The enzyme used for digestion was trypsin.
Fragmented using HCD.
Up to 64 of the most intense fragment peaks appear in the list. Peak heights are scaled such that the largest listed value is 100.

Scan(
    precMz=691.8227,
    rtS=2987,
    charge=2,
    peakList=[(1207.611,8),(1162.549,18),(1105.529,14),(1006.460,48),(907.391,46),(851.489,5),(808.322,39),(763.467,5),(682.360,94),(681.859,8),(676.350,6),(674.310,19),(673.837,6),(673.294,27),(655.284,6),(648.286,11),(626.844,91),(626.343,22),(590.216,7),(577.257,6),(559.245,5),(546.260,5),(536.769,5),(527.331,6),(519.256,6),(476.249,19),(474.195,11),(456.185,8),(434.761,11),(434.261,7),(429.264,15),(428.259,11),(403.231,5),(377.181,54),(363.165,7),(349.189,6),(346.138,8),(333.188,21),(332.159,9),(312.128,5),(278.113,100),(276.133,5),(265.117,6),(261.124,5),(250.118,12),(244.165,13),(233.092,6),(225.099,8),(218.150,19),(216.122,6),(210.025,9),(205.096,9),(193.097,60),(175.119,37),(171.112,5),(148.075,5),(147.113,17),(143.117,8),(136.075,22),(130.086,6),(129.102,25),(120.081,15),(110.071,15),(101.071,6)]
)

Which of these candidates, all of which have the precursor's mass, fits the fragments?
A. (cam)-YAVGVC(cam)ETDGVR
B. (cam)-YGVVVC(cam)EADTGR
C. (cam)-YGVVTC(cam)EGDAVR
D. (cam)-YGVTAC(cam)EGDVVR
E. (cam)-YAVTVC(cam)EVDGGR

B, peptide (cam)-YGVVVC(cam)EADTGR.

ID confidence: 85%
Peaks accounted for: 136.075: immonium Y, 175.119: y1, 193.097: a1, 250.118: a2, 278.113: b2, 333.188: y3, 349.189: a3, 377.181: b3, 476.249: b4, 519.256: y5, 808.322: y7, 907.391: y8, 1006.460: y9, 1105.529: y10, 1162.549: y11